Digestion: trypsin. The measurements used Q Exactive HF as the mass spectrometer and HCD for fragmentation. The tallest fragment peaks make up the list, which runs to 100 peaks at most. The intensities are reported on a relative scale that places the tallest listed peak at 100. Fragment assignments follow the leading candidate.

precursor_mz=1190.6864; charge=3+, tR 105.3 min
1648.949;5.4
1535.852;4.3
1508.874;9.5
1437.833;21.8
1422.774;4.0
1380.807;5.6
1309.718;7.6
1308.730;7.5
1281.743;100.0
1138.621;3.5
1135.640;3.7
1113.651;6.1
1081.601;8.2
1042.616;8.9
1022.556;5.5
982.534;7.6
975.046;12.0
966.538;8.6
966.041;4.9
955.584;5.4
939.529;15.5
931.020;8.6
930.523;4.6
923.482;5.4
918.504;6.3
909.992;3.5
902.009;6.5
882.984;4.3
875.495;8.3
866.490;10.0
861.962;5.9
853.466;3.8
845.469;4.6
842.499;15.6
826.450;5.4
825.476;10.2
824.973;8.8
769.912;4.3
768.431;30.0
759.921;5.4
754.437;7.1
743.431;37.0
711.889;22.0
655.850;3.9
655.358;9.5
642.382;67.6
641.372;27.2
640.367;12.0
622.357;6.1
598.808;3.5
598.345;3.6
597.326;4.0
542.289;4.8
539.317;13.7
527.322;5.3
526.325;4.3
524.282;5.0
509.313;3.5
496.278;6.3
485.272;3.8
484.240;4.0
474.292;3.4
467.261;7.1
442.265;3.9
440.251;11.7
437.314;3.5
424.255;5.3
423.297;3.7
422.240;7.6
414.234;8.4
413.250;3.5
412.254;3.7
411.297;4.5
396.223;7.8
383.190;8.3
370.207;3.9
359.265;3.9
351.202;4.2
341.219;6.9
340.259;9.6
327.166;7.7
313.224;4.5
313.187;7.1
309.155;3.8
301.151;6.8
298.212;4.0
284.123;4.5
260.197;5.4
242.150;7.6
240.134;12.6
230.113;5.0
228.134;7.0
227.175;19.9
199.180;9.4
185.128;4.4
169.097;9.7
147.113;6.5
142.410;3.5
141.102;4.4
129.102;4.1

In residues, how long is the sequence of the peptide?
The peptide is 37 residues long.

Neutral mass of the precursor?
Neutral mass = 3 × (m/z − 1.00728) = 3569.037 Da.

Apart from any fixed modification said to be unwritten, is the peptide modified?
No, nothing to report.

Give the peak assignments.
y1 at 147.11, y2 at 260.20, y3 at 359.27, y4 at 474.29, y6 at 642.38, y7 at 743.43, y8 at 842.50, y9 at 955.58, y10 at 1042.62, y11 at 1113.65, y13 at 1281.74, y13++ at 641.37, y14 at 1380.81, y15 at 1437.83, y16 at 1508.87, b2 at 227.18, b3 at 340.26, b4 at 411.30, b5 at 526.33, b9 at 982.53, b10 at 1081.60, b11 at 1138.62, b13 at 1308.73, b14 at 1422.77, b14++ at 711.89, b15 at 1535.85, b15++ at 768.43, b16 at 1648.95, b16++ at 824.97, b17++ at 875.50, b19++ at 939.53, b20++ at 975.05, y1-H2O at 129.10, y5-H2O at 527.32, y8-NH3 at 825.48, b15-NH3++ at 759.92, b17-H2O++ at 866.49, b18-H2O++ at 902.01, b19-H2O++ at 930.52, b19-NH3++ at 931.02, b20-H2O++ at 966.04, b20-NH3++ at 966.54, a2 at 199.18, internal PA-CO at 141.10, internal PA at 169.10, internal LA at 185.13, internal IN at 228.13, internal TAG at 230.11, internal PAA at 240.13, internal GAL at 242.15, internal PAD at 284.12, internal LLA at 298.21, internal TAGA at 301.15, internal AGAL at 313.19, internal PAAS at 327.17, internal INL at 341.22, internal PADV at 383.19, internal PAASL at 440.25, internal NLLT at 442.27, internal PADVI at 496.28, internal PAASLV at 539.32

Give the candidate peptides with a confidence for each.
LLLADENGRVGGINLLTAGALAGVPAASLVTPADVIK [confident]

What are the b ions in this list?
b2, b3, b4, b5, b9, b10, b11, b13, b14, b15, b16, b17, b19 and b20.